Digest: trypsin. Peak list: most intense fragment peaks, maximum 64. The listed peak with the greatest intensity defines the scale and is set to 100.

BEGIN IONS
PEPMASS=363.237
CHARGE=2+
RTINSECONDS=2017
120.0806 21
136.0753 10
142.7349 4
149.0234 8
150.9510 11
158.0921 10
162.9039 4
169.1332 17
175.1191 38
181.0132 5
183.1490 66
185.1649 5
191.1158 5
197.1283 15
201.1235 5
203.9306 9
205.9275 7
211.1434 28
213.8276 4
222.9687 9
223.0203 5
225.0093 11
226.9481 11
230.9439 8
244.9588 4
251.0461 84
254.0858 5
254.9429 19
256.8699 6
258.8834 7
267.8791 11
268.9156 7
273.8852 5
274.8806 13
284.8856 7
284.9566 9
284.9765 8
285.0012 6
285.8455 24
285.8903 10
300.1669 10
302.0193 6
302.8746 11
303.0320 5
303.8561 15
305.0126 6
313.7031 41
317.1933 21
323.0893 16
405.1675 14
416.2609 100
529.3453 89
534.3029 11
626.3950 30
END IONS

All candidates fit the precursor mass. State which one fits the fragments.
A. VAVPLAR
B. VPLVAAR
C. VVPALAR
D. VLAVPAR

Answer: B
b and y ions matched: 3 for A, 7 for B, 3 for C and 3 for D.

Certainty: very high
Explained peaks:
y1 175.1191
y3 317.1933
y4 416.2609
y5 529.3453
y6 626.3950
y6^2+ 313.7031
b2 197.1283
y1-17 158.0921
y3-17 300.1669
a2 169.1332
internal PL-28 183.1490
internal PL 211.1434